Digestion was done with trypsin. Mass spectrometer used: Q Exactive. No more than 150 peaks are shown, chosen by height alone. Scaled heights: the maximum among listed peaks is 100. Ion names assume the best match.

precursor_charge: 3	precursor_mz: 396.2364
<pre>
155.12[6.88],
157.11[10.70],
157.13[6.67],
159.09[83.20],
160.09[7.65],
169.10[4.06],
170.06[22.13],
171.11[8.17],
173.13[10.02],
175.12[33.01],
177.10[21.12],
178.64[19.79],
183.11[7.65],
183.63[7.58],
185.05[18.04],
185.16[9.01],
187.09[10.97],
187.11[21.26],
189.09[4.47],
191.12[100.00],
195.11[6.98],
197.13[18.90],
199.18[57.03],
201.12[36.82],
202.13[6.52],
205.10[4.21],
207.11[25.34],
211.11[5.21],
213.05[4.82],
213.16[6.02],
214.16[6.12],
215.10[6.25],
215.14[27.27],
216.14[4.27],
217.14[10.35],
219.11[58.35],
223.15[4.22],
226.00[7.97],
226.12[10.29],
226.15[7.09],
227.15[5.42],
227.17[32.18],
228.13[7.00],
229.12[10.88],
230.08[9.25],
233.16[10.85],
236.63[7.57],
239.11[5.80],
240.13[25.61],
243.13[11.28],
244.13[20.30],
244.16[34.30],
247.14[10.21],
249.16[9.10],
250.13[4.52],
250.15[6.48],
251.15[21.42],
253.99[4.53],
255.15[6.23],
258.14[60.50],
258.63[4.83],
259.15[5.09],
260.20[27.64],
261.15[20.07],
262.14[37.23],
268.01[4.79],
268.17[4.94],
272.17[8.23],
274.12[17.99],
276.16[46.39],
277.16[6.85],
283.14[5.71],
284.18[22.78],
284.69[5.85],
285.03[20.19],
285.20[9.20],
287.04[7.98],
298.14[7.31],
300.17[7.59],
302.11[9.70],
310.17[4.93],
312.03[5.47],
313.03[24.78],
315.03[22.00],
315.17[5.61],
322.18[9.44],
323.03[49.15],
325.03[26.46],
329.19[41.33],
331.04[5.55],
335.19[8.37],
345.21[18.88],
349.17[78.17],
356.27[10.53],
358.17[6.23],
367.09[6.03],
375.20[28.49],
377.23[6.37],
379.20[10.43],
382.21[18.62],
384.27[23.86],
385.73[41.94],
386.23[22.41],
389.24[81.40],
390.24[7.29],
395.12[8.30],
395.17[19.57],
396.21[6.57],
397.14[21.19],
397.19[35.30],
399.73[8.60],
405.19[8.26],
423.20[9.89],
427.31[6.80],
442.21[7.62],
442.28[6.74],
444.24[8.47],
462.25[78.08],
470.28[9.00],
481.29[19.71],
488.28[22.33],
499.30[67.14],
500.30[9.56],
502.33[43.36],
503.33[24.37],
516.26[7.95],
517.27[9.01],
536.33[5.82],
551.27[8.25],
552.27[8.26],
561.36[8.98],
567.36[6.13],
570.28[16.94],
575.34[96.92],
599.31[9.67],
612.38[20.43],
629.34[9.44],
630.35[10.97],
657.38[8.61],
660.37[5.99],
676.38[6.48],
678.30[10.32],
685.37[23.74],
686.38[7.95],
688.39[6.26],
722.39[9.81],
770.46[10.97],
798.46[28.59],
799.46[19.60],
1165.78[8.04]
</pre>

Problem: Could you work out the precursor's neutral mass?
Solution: 1185.687 Da. Working: subtract the proton mass 1.00728 from the m/z, then multiply by 3.

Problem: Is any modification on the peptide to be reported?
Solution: Negative.

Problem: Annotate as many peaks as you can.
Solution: [(276.16, "y2"), (389.24, "y3"), (502.33, "y4"), (688.39, "y5"), (285.20, "b2"), (384.27, "b3"), (499.30, "b4"), (250.15, "b4(2+)"), (685.37, "b5"), (798.46, "b6"), (399.73, "b6(2+)"), (258.14, "y2-H2O"), (268.17, "b2-NH3"), (183.63, "b3-H2O(2+)"), (481.29, "b4-H2O"), (356.27, "a3"), (657.38, "a5"), (770.46, "a6"), (159.09, "immonium W"), (160.09, "immonium W+i"), (259.15, "y2-H2O+i"), (277.16, "y2+i"), (390.24, "y3+i"), (500.30, "b4+i"), (503.33, "y4+i"), (686.38, "b5+i"), (799.46, "b6+i")]

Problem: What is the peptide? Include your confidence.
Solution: RKVDWLLEK
Match probability: 99%

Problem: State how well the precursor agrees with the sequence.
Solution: Compared with the calculated m/z (396.2363), the error amounts to +0.3 ppm.

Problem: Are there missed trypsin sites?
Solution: Yes; the enzyme missed 2, after R1 and K2.

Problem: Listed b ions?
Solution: b2, b3, b4, b5 and b6.

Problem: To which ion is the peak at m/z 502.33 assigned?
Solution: The signal at m/z 502.33 is annotated y4: the last 4 residues (LLEK), charge 1+.